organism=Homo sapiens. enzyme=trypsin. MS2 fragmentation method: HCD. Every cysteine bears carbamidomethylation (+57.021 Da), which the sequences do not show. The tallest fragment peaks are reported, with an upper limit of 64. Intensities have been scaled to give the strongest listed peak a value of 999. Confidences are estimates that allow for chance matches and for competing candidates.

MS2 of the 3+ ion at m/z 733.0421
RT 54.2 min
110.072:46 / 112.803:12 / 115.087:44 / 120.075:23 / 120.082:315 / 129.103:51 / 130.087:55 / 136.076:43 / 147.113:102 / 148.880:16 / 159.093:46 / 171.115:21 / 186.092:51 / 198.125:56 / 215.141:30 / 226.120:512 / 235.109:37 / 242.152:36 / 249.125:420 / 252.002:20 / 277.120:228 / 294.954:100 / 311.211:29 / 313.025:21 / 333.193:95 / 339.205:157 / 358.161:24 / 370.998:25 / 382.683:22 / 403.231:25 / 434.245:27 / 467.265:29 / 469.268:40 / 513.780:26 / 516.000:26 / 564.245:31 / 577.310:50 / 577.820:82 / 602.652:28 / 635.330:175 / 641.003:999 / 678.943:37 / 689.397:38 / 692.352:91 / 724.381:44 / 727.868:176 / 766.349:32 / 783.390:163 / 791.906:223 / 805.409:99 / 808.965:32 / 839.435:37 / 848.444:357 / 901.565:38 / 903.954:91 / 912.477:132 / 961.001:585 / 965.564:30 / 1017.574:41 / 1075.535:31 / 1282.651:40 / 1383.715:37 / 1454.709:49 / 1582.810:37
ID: FEPQIQATESEIRYATWK
Conf.: 0.99
Other candidates: -
Modified residues: none
Molecular formula: C100H149N25O31
Share of listed intensity explained: 80%
Bond coverage: 12 of 17
From protein: Glycerol kinase 2 (GK2, Q14410)
Position in protein: 487-504
Measured neutral mass: 2196.104 Da
Fragment annotation:
641.003  y16(3+)
961.001  y16(2+)
226.120  internal PQ
249.125  a2
848.444  y14(2+)
120.082  imm. F
277.120  b2
791.906  y13(2+)
727.868  y12(2+)
783.390  y13-NH3(2+)
339.205  internal PQI
912.477  y15(2+)
147.113  y1
333.193  y2
903.954  y15-NH3(2+)
692.352  y11(2+)
198.125  internal PQ-CO
130.087  y1-NH3
129.103  y1-H2O
577.310  y9(2+)
1454.709  y12
159.093  imm. W
136.076  imm. Y
469.268  y7(2+)
1282.651  y10
235.109  internal YA
1383.715  y11
1582.810  y13
839.435  y14-H2O(2+)
242.152  internal QI
467.265  internal PQIQ
434.245  y3